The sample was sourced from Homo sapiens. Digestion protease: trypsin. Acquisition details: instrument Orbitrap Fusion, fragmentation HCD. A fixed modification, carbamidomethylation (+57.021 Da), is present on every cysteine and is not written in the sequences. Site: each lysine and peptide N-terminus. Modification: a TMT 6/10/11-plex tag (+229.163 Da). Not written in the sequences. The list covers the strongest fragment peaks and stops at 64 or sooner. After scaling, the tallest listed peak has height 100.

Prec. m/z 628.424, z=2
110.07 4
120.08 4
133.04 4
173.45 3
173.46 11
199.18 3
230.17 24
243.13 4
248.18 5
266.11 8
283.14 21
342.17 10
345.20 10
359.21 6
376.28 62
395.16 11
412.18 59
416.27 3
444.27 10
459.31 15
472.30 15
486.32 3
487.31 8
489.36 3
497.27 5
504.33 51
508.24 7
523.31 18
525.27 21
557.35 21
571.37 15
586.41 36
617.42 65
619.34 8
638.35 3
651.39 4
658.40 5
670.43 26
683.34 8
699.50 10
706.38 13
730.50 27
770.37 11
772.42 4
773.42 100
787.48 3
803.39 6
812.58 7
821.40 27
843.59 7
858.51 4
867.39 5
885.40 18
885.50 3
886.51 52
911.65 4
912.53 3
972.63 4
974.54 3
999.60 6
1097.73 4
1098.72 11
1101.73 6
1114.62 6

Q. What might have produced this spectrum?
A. DVLLPLK (confidence 0.99)

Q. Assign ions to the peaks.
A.
y1	376.28
y2	489.36
y3	586.41
y4	699.50
y5	812.58
y6	911.65
b1	345.20
b2	444.27
b3	557.35
b4	670.43
a2	416.27
whole tag	230.17
Probably co-isolated: EIVSDLIDSCM[+15.9949]K (3+), giving b2 472.30, y2 523.31, b3 571.37, b4 658.40, y3 683.34, y4 770.37, b5 773.42, y5 885.40, b6 886.51, b7 999.60, b8 1114.62